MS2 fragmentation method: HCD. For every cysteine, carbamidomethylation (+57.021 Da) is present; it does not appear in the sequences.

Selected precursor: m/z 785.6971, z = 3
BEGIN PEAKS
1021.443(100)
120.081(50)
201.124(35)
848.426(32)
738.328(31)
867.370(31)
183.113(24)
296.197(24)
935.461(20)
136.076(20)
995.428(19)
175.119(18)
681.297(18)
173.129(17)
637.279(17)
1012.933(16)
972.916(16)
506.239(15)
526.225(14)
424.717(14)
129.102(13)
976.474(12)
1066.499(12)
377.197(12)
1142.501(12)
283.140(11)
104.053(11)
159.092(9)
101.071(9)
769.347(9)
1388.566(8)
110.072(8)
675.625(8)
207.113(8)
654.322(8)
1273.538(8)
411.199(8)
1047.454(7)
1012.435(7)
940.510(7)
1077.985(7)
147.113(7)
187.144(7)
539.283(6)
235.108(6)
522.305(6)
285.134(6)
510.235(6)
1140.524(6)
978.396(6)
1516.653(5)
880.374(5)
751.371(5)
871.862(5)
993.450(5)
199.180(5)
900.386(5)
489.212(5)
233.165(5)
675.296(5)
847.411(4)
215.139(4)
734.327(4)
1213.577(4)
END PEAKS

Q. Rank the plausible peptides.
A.
1. VTIPGQQDKDMFQETMEAMR, 0.99

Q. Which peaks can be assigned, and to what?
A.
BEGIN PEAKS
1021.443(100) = y17^2
120.081(50) = Imm-F
201.124(35) = b2
848.426(32) = unassigned
738.328(31) = y6
867.370(31) = y7
183.113(24) = b2-H2O
296.197(24) = b3-H2O
935.461(20) = unassigned
136.076(20) = unassigned
995.428(19) = y8
175.119(18) = y1
681.297(18) = y17^3
173.129(17) = a2
637.279(17) = y5
1012.933(16) = y17-NH3^2
972.916(16) = y16^2
506.239(15) = y4
526.225(14) = int. PGQQD
424.717(14) = unassigned
129.102(13) = unassigned
976.474(12) = unassigned
1066.499(12) = unassigned
377.197(12) = y3
1142.501(12) = y9
283.140(11) = int. PGQ
104.053(11) = Imm-M
159.092(9) = unassigned
101.071(9) = Imm-Q
769.347(9) = unassigned
1388.566(8) = y11
110.072(8) = unassigned
675.625(8) = unassigned
207.113(8) = unassigned
654.322(8) = int. PGQQDK
1273.538(8) = y10
411.199(8) = int. PGQQ
1047.454(7) = unassigned
1012.435(7) = y17-H2O^2
940.510(7) = unassigned
1077.985(7) = y18^2
147.113(7) = unassigned
187.144(7) = int. TI-CO
539.283(6) = unassigned
235.108(6) = unassigned
522.305(6) = unassigned
285.134(6) = unassigned
510.235(6) = unassigned
1140.524(6) = unassigned
978.396(6) = y8-NH3
1516.653(5) = y12
880.374(5) = y14^2
751.371(5) = unassigned
871.862(5) = y14-NH3^2
993.450(5) = unassigned
199.180(5) = unassigned
900.386(5) = unassigned
489.212(5) = y4-NH3
233.165(5) = unassigned
675.296(5) = unassigned
847.411(4) = unassigned
215.139(4) = int. TI
734.327(4) = unassigned
1213.577(4) = unassigned
END PEAKS